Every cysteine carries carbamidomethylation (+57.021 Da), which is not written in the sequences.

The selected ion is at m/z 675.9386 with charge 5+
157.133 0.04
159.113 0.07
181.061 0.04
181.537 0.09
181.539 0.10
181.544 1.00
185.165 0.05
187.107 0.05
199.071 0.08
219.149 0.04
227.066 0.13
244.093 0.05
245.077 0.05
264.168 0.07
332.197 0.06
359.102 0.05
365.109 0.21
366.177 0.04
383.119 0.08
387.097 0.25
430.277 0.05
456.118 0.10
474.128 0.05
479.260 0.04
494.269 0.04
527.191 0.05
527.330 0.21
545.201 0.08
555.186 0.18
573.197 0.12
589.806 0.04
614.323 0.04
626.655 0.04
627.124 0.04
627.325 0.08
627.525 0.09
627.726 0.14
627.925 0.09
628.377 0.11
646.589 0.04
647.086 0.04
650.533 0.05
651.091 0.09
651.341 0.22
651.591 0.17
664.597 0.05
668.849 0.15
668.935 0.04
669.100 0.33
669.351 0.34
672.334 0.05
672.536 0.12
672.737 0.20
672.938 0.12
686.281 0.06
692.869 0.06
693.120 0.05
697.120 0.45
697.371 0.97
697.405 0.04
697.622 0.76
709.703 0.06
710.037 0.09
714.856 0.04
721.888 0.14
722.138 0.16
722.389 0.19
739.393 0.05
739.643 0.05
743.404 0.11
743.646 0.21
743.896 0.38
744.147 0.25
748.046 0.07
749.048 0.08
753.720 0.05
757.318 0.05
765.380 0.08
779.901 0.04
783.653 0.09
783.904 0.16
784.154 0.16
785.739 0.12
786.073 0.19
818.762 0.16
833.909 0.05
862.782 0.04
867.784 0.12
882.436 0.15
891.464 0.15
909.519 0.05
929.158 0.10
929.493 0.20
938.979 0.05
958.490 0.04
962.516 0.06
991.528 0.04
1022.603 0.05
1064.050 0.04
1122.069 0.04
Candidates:
1) EDCSVLAFVLDHLLPHTQNAEDKDTPALAR: firm, 99%
PTMs: only the fixed ones | Formula: C146H231N41O49S | Theoretical neutral mass: 3374.6565 Da | Mass error: +0.0 ppm | Matched intensity: 31% | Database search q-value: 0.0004 | Protein match: E3 ubiquitin-protein ligase HUWE1 (HUWE1, Q7Z6Z7) | Location: 2104-2133
Annotated peaks: {"227.066": "b2-H2O", "245.077": "b2", "264.168": "y5++", "332.197": "internal LAF", "366.177": "internal LDH", "387.097": "b3-H2O", "430.277": "y4", "474.128": "b4-H2O", "479.260": "internal LDHL", "527.330": "y5", "573.197": "b5-H2O", "627.124": "y28^5", "627.325": "y28^5 iso1", "627.525": "y28^5 iso2", "627.726": "y28^5 iso3", "628.377": "y6", "672.334": "parent-H2O^5", "672.536": "parent-NH3^5", "672.737": "parent-NH3^5 iso1", "672.938": "parent-NH3^5 iso2", "686.281": "b6-H2O", "709.703": "y19+++", "710.037": "y19+++ iso1", "714.856": "y13++", "743.404": "y7", "748.046": "y20+++", "757.318": "b7-H2O", "765.380": "y14++", "785.739": "y21+++", "786.073": "y21+++ iso1", "818.762": "y22+++", "833.909": "y15++", "867.784": "y23+++", "882.436": "y16++", "891.464": "y24+++", "929.158": "y25+++", "929.493": "y25+++ iso1", "938.979": "y17++", "1064.050": "y19++"}

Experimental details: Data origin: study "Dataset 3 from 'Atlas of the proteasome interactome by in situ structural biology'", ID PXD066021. This sample is of Homo sapiens origin. Sample details: strain: HCT116; material: cells; genotype: RPN11 biotin-TEV tagged knock-in; treatment: in situ SDA UV crosslinking. The peptides come from proteins digested with trypsin. The instrument in this experiment was Orbitrap Eclipse.